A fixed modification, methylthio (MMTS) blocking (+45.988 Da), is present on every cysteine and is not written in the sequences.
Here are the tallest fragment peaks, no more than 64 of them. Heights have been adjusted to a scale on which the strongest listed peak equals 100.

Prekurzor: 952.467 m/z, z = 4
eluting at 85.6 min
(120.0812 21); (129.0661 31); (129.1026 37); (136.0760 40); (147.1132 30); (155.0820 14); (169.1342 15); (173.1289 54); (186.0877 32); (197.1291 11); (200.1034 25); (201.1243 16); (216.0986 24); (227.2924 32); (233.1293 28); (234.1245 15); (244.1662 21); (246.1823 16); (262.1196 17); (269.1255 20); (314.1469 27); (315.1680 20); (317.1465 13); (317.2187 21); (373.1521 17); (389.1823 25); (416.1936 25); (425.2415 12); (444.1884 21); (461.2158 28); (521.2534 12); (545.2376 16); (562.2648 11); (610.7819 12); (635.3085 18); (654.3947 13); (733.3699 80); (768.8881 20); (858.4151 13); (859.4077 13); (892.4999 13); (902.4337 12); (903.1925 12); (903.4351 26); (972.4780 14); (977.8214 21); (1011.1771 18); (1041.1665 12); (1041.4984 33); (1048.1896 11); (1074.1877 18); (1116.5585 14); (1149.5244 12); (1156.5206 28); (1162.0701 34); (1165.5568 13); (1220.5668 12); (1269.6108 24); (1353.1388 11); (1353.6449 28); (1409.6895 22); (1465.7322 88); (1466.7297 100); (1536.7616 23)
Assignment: GAANFTSQVIIMNHPGQIGNGYAPVLDCHTSHIAVK
Probability correct: 99%
Elemental formula: C166H260N48O49S3 | Precursor neutral mass: 3805.839 Da | Residues the ladder does not order: G1-A2, S7-V9, M12-H14, P15-Y22, P24-V25, H29-T30, S31-I33
Peak labels: 120.0812 F immonium, 129.0661 b2, 129.1026 y1-H2O, 136.0760 Y immonium, 147.1132 y1, 155.0820 PG internal, 169.1342 PV-CO internal, 186.0877 AN internal, 197.1291 PV internal, 200.1034 b3, 216.0986 SQ internal, 234.1245 NF-CO internal, 246.1823 y2, 262.1196 NF internal, 314.1469 b4, 315.1680 SQV internal, 317.1465 TSQ internal, 317.2187 y3, 389.1823 GYAP internal, 425.2415 PVLD internal, 444.1884 b5-NH3, 461.2158 b5, 521.2534 y9^2, 545.2376 b6-NH3, 562.2648 b6, 635.3085 y11^2, 654.3947 y6, 733.3699 y13^2, 768.8881 y14^2, 858.4151 b9-H2O, 892.4999 y8, 902.4337 y25^3, 972.4780 b10-NH3, 977.8214 y27^3, 1041.4984 y9, 1156.5206 y10, 1162.0701 y22^2, 1269.6108 y11, 1353.1388 y25^2, 1353.6449 y25^2 M+1, 1409.6895 y26^2, 1465.7322 y13, 1466.7297 b14-H2O, 1536.7616 y14

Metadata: The sample originates from Arabidopsis thaliana. Recorded for this sample: strain: Col-0; material: seedlings, 7-day-old; extract: streptavidin pull-down of biotinylated proteins, on-bead trypsin digest. Protein digestion was performed with trypsin. The instrument in this experiment was Orbitrap Exploris 480; ions were fragmented by HCD.